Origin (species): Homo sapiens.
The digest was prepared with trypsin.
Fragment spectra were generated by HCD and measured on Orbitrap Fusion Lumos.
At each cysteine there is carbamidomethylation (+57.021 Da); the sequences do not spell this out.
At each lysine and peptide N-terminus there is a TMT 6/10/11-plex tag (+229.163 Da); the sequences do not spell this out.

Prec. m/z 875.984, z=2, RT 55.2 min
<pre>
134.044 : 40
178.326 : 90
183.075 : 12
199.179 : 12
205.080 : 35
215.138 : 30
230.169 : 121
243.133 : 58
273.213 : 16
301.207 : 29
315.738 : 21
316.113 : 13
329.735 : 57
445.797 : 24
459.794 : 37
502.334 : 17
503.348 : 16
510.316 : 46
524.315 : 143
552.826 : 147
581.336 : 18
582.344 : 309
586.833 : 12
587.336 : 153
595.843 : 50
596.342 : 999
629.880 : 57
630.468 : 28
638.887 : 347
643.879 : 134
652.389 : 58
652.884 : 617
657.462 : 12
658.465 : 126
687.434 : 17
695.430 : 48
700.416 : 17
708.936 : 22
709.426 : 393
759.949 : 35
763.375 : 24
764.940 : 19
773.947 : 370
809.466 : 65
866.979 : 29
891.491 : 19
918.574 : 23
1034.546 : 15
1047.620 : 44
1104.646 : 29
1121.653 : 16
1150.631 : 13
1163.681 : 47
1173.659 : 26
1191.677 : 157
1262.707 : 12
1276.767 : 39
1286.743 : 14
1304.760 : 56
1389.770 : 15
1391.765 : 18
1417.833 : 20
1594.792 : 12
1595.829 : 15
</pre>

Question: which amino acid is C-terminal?
The residue is aspartate (D).

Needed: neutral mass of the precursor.
1749.953 Da; that is (m/z − 1.00728) times 2.

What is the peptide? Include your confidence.
AKPYEGSILEAD [0.99]

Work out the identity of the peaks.
y1 134.044
y2 205.080
int LE-CO 215.138
whole tag 230.169
int LE 243.133
a1 273.213
b1 301.207
y3-H2O 316.113
b6^2 552.826
b7-H2O^2 587.336
b7^2 596.342
a2 630.468
b8-H2O^2 643.879
b8^2 652.884
b2 658.465
b9-H2O^2 700.416
b9^2 709.426
b10-H2O^2 764.940
b10^2 773.947
b11^2 809.466
precursor-H2O^2 866.979
b4 918.574
b5 1047.620
b6 1104.646
a7 1163.681
b7-H2O 1173.659
b7 1191.677
a8 1276.767
b8-H2O 1286.743
b8 1304.760
b9 1417.833

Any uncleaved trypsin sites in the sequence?
There are none.

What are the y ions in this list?
y1 and y2.

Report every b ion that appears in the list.
b1, b2, b4, b5, b6, b7, b8, b9, b10 and b11.